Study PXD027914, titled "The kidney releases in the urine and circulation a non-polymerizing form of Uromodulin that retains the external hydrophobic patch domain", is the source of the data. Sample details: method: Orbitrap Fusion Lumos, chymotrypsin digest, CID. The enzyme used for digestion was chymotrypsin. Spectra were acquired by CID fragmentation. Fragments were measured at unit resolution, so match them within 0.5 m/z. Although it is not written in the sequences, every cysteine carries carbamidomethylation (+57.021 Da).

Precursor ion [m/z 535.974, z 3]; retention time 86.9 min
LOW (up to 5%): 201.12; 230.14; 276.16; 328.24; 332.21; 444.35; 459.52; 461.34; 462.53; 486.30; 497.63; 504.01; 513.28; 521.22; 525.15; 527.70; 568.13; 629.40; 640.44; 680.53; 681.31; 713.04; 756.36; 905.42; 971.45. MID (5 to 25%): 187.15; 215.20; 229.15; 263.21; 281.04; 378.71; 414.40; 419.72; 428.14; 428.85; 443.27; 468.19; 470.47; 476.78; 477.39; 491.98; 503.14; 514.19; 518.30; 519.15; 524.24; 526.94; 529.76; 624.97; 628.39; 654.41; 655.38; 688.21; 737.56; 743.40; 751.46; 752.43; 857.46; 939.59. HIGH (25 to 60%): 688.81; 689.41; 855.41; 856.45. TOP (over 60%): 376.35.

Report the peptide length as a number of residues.
14 residues.

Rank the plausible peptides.
DNQLERVPPVIRGL, 99%

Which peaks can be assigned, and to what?
654.41 → y6
751.46 → y7
376.35 → y7^2
624.97 → y11^2
688.81 → y12^2
756.36 → b6
855.41 → b7
428.14 → b7^2
476.78 → b8^2
655.38 → y6 13C
752.43 → y7 13C

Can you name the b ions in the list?
b6, b7 and b8.

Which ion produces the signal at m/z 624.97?
Assignment for m/z 624.97: y11^2, i.e. the last 11 residues (LERVPPVIRGL), charge 2+.

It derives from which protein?
Vasorin (VASN, Q6EMK4), residues 225 to 238.

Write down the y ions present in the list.
y6, y7, y11 and y12.